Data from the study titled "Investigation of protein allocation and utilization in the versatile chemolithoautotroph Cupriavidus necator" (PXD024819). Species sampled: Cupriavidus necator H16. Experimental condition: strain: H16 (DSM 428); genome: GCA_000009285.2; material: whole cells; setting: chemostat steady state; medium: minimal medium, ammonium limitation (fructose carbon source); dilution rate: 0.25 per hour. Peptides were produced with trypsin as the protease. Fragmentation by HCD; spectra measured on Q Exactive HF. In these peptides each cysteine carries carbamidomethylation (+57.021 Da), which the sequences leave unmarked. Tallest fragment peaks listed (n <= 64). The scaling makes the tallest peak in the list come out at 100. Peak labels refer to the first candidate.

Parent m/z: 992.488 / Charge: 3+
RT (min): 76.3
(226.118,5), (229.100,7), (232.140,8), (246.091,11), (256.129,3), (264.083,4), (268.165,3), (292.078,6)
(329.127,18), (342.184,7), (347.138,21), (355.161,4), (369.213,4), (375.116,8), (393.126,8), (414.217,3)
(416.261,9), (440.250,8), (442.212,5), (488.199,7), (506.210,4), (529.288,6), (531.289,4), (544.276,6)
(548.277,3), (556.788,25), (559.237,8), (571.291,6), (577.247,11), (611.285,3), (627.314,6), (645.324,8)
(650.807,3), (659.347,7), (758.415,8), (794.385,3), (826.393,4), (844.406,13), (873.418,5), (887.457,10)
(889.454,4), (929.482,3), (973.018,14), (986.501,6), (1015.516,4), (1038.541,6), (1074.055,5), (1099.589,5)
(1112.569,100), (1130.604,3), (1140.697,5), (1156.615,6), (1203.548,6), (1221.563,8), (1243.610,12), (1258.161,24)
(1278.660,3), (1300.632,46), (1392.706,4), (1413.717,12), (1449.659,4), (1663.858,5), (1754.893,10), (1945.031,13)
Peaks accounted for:
y2 +GR: 232.140
y4 +AL: 416.261
y5 +D: 531.289
y6 +Q: 659.347
y7 +V: 758.415
y8 +E: 887.457
y9 +Q: 1015.516
y10 +P: 1112.569
y10(2+): 556.788
y11 +M: 1243.610
y12 +G: 1300.632
y13 +L: 1413.717
y16 +PML: 1754.893
b2 +CM: 292.078
b3 +T: 393.126
b4 +I: 506.210
b5 +A: 577.247
b8 +PGI: 844.406
b11 +FET: 1221.563
b13 +PM: 1449.659
y10-NH3(2+): 548.277
b3-H2O: 375.116
b4-H2O: 488.199
b5-H2O: 559.237
b8-H2O: 826.393
b11-H2O: 1203.548
a2: 264.083
int(PQ): 226.118
int(PM): 229.100
int(PGI): 268.165
int(PML): 342.184
int(PQE): 355.161
int(PGIFE): 544.276
int(PGIFET): 645.324
Top candidate: CMTIAPGIFETPMLLGMPQEVQDALGR, probability 99%
Modified residues: only the fixed ones; Theoretical neutral mass: 2974.4425 Da; Intensity explained: 65%; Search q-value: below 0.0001; Protein: 3-hydroxyacyl-CoA dehydrogenase (H16_A0602, Q0KE21); Organism: Cupriavidus necator